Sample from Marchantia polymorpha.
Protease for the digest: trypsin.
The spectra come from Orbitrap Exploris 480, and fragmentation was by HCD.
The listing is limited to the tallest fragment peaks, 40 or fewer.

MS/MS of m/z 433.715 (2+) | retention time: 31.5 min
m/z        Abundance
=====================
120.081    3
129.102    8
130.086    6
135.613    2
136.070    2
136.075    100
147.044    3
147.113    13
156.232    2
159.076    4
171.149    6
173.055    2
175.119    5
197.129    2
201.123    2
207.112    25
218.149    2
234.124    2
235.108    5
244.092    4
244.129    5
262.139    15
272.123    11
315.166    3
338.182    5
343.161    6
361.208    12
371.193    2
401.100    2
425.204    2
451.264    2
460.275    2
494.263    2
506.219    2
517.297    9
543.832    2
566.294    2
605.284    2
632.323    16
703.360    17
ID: YADGVVDK
Reliability: 0.99
Mods: none; Chemical formula: C38H59N9O14; Intensity explained: 83%; Bonds covered: 7 of 7
Fragment ions: [(129.102, "y1-H2O"), (130.086, "y1-NH3"), (136.075, "Y immonium"), (147.113, "y1"), (173.055, "int(DG)"), (207.112, "a2"), (235.108, "b2"), (244.092, "int(ADG)"), (244.129, "y2-H2O"), (262.139, "y2"), (272.123, "int(DGV)"), (343.161, "int(ADGV)"), (361.208, "y3"), (371.193, "int(DGVV)"), (425.204, "precursor-NH3++"), (460.275, "y4"), (506.219, "b5"), (517.297, "y5"), (632.323, "y6"), (703.360, "y7")]